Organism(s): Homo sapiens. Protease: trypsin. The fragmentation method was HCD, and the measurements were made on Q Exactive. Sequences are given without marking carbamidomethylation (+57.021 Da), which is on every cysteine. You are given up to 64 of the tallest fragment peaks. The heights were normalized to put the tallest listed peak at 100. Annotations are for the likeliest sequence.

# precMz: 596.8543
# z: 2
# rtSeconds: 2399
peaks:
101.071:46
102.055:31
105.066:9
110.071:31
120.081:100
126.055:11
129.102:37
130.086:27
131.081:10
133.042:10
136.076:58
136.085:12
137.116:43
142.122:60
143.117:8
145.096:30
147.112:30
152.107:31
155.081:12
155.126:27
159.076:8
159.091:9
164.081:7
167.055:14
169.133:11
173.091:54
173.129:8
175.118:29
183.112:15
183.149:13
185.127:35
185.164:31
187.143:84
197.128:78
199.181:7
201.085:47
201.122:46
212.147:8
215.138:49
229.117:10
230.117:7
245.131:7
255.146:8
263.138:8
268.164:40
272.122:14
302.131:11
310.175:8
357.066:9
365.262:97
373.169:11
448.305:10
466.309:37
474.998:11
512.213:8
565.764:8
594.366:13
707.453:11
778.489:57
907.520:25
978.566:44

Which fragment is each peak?
155.126,y1+ +K[Label:13C(6)15N(2)]
365.262,y3+ +PL
466.309,y4+ +T
594.366,y5+ +Q
707.453,y6+ +I
778.489,y7+ +A
907.520,y8+ +E
978.566,y9+ +A
215.138,b2+ +LT
137.116,y1-H2O+
197.128,b2-H2O+
268.164,b3-H2O+
187.143,a2+
272.122,internal AEA
302.131,internal TAE
373.169,internal TAEA
101.071,immonium Q
102.055,immonium E

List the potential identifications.
LTAEAIQTPLK[Label:13C(6)15N(2)] 99%

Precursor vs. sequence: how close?
The m/z calculates to 596.8550, so the error is -1.2 ppm.

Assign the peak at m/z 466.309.
At m/z 466.309 the ion is y4+, which denotes the last 4 residues (TPLK), charge 1+.

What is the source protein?
Borealin (CDCA8, Q53HL2), residues 99 to 109.